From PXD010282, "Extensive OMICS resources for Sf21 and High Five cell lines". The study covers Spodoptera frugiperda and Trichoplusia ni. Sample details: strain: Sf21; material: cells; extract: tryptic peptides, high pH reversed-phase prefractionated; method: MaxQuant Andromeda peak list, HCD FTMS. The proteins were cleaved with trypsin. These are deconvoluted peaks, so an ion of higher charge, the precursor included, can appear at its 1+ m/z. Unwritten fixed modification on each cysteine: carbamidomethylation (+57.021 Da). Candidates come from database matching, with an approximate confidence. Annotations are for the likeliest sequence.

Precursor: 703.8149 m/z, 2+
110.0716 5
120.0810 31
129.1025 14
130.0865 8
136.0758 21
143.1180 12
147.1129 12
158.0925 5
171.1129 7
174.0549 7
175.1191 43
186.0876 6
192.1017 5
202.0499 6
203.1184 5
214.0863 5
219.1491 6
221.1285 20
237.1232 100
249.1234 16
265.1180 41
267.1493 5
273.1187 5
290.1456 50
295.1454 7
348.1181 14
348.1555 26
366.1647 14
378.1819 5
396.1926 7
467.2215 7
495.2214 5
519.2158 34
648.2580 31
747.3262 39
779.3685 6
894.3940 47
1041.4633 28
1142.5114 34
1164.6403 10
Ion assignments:
| m/z | ion |
|---|---|
| 175.1191 | y1 |
| 290.1456 | y2 |
| 519.2158 | y5 |
| 648.2580 | y6 |
| 747.3262 | y7 |
| 894.3940 | y8 |
| 1041.4633 | y9 |
| 1142.5114 | y10 |
| 265.1180 | b2 |
| 366.1647 | b3 |
| 158.0925 | y1-NH3 |
| 273.1187 | y2-NH3 |
| 348.1555 | b3-H2O |
| 495.2214 | b4-H2O |
| 237.1232 | a2 |
| 221.1285 | internal TF-CO |
| 249.1234 | internal TF |
| 267.1493 | internal FF-CO |
| 295.1454 | internal FF |
| 378.1819 | internal TFF-H2O |
| 396.1926 | internal TFF |
| 120.0810 | F immonium |
| 136.0758 | Y immonium |
Top candidate: TYTFFVEGGDDR [firm, 99%]
PTMs: none | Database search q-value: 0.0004 | Measured neutral mass: 1405.615 Da